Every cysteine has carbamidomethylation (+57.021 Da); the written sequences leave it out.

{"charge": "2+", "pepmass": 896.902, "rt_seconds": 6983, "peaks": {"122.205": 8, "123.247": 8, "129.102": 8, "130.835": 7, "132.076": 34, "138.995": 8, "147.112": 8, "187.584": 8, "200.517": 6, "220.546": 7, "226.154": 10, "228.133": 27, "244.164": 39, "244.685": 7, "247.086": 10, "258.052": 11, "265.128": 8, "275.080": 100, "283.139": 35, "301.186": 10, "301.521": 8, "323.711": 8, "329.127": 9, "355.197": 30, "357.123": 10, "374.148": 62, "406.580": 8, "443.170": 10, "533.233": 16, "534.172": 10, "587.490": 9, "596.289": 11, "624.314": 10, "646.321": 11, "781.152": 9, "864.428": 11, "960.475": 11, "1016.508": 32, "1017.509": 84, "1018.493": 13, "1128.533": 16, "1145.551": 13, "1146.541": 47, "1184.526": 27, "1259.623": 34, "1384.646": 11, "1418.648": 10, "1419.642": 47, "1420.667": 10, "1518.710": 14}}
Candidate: NCVCLEGGSGIICQ[+0.9840]PK
P(correct): 99%
Formula: C72H121N21O26S3; Theoretical neutral mass: 1791.7954 Da; Bond coverage: 10 of 15; Protein match: Mucin-2 (MUC2, Q02817); Stretches of unproven order: N1-C2, G8-I11, C13-Q14
Ions assigned:
- y1-H2O, 129.10
- y1, 147.11
- y2-H2O, 226.15
- y2, 244.16
- a2, 247.09
- b2-NH3, 258.05
- b2, 275.08
- y3-H2O, 355.20
- b3-NH3, 357.12
- b3, 374.15
- y4, 533.23
- b4, 534.17
- y5, 646.32
- y9, 960.48
- y10, 1017.51
- y11-H2O, 1128.53
- y11, 1146.54
- y12, 1259.62
- y13, 1419.64
- y14, 1518.71

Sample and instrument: Derived from Homo sapiens. Digestion enzyme: trypsin. The spectra were recorded with HCD fragmentation.